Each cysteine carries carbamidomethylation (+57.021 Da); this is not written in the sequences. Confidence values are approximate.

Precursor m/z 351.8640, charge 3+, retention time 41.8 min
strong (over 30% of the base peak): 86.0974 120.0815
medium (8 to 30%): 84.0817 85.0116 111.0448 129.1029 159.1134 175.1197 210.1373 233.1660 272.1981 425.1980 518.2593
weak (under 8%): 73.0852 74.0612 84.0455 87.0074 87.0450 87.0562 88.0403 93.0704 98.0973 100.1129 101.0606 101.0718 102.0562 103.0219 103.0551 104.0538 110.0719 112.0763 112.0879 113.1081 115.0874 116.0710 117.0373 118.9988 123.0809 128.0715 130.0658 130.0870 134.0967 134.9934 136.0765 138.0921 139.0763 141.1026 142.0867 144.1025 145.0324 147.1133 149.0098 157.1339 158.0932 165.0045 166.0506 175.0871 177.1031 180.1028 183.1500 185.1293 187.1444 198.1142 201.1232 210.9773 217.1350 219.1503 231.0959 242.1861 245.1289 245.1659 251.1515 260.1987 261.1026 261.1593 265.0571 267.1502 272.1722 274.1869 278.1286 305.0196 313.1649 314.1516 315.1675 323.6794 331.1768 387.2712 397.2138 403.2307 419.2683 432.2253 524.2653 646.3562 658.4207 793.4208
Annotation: 84.0455 (Imm-E-H2O) | 84.0817 (Imm-K-NH3) | 86.0974 (Imm-L/I) | 88.0403 (Imm-D) | 102.0562 (Imm-E) | 112.0879 (Imm-R-NH3) | 120.0815 (Imm-F) | 158.0932 (y1-NH3) | 175.1197 (y1) | 233.1660 (a2) | 261.1593 (b2) | 274.1869 (y2) | 315.1675 (y5-NH3²⁺) | 323.6794 (y5²⁺) | 397.2138 (y6²⁺) | 403.2307 (y3) | 518.2593 (y4) | 646.3562 (y5) | 793.4208 (y6)
Suggested sequence: FLFKDEVR, confident
PTMs: none; Formula: C50H76N12O13; Calculated mass: 1052.5655 Da; Precursor error: +4.4 ppm; Share of listed intensity explained: 49%; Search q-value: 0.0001; Protein match: GMP synthase [glutamine-hydrolyzing] (guaA, Q1PX01); Position in protein: 369-376; Order not shown by the fragments: F1-L2

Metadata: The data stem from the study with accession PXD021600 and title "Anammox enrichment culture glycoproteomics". The study covers Candidatus Kuenenia stuttgartensis and Candidatus Brocadia sapporoensis. Recorded for this sample: material: enrichment culture biomass. Peptides were produced with trypsin as the protease. Instrument: Q Exactive (fragmentation by HCD).